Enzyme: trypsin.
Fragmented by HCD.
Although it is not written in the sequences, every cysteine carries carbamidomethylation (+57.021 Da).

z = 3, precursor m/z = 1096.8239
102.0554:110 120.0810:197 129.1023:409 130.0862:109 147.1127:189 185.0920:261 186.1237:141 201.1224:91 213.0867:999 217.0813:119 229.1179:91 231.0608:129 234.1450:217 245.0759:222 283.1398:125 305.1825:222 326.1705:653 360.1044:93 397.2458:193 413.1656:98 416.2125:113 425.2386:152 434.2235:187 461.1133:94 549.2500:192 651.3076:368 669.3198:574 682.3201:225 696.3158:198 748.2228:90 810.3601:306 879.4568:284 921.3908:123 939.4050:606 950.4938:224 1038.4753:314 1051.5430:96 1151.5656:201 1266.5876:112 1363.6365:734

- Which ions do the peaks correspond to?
  147.1127 -> y1 | 234.1450 -> y2 | 305.1825 -> y3 | 434.2235 -> y4 | 549.2500 -> y5 | 696.3158 -> y6 | 810.3601 -> y7 | 939.4050 -> y8 | 1038.4753 -> y9 | 1151.5656 -> y10 | 1266.5876 -> y11 | 1363.6365 -> y12 | 682.3201 -> y12++ | 413.1656 -> b4 | 669.3198 -> b7 | 879.4568 -> b9 | 950.4938 -> b10 | 1051.5430 -> b11 | 129.1023 -> y1-H2O | 130.0862 -> y1-NH3 | 416.2125 -> y4-H2O | 921.3908 -> y8-H2O | 651.3076 -> b7-H2O | 185.0920 -> internal PD-CO | 186.1237 -> internal GK | 201.1224 -> internal EV-CO | 213.0867 -> internal PD | 217.0813 -> internal ED-CO | 229.1179 -> internal EV | 231.0608 -> internal DD | 245.0759 -> internal ED | 326.1705 -> internal EVP | 360.1044 -> internal EDD | 425.2386 -> internal VPDL | 461.1133 -> internal DDDD | 102.0554 -> immonium E | 120.0810 -> immonium F

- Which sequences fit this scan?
  [-17.0265]-QSVDGKAPLATGEDDDDEVPDLVENFDEASK
Certainty: 99%

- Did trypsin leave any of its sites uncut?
  After K6; 1 in total.

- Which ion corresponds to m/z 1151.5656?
  The peak at m/z 1151.5656 is y10: the last 10 residues (LVENFDEASK), charge 1+.

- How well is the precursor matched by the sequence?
  A theoretical m/z of 1096.8232 puts the error at +0.6 ppm.